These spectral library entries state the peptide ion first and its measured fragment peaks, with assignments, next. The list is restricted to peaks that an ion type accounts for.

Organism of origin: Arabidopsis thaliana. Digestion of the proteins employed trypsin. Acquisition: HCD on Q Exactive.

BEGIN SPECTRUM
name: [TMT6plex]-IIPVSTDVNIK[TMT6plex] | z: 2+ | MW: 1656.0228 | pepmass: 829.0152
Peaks
230.169  1000 intact tag | 315.258  385 a1 | 343.252  893 b1 | 376.274  386 y1 | 428.340  128 a2 | 456.336  483 b2 | 489.358  141 y2 | 500.235  54 PVSTD internal | 603.403  115 y3 | 652.454  39 b4 |
702.471  128 y4 | 1184.672  37 y9-17 | 1185.685  42 y9-17 M+1 | 1201.704  110 y9
END SPECTRUM
Confidence: secure

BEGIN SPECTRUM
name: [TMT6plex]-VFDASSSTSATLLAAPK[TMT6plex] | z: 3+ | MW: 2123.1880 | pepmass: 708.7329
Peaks
120.080  140 imm. F | 230.169  498 intact tag | 329.238  62 b1 | 376.273  433 y1 | 473.326  1000 y2 | 544.362  222 y3 | 591.331  128 b3 | 615.402  235 y4 | 662.368  115 b4 | 728.489  97 y5 |
749.400  119 b5 | 818.427  65 b6-18 | 836.427  120 b6 | 905.455  82 b7-18 | 923.470  78 b7 | 1265.635  52 b11-18
END SPECTRUM
Confidence: secure

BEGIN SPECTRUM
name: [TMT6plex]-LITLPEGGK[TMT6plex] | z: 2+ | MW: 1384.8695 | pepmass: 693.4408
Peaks
230.169  1000 intact tag | 315.257  194 a1 | 343.252  419 b1 | 376.274  152 y1 | 428.341  61 a2 | 433.296  48 y2 | 456.336  255 b2 | 490.317  177 y3 | 539.374  95 b3-18 | 557.383  400 b3 |
619.358  63 y4 | 642.474  65 a4 | 652.459  88 b4-18 | 670.467  204 b4 | 698.398  23 y5-18 | 716.411  818 y5 | 829.494  127 y6 | 896.562  26 b6 | 930.540  180 y7 | 1043.625  121 y8
END SPECTRUM
Confidence: secure

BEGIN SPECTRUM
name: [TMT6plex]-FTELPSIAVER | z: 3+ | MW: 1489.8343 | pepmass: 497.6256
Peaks
120.082  599 imm. F | 175.122  745 y1 | 230.174  841 intact tag | 377.243  201 b1 | 403.237  164 y3 | 474.276  315 y4 | 475.273  192 y4 M+1 | 478.297  252 b2 | 479.292  166 b2 M+1 | 579.343  308 a3 |
587.364  268 y5 | 607.337  1000 b3 | 674.395  479 y6 | 720.424  204 b4 | 771.447  172 y7
END SPECTRUM
Confidence: secure

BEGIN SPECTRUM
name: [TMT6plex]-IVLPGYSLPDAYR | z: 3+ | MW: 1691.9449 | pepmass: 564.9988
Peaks
136.078  927 imm. Y | 155.084  164 PG internal | 158.096  55 y1-17 | 175.122  228 y1 | 185.095  66 PD-28 internal | 207.117  54 AY-28 internal | 211.149  49 LP internal | 213.091  122 PD internal | 230.174  357 intact tag | 235.113  40 AY internal |
284.130  126 PDA internal | 311.157  201 y5^2 | 315.265  108 a1 | 343.260  312 b1 | 409.226  483 y3 | 414.339  47 a2 | 442.330  731 b2 | 447.189  40 PDAY internal | 524.252  213 y4 | 527.423  98 a3 |
555.415  1000 b3 | 604.285  106 y5-17 | 621.309  895 y5 | 709.493  546 b5 | 821.430  211 y7 | 844.560  70 a6 | 872.561  63 b6 | 941.585  163 b7-18 | 959.592  76 b7
END SPECTRUM
Confidence: secure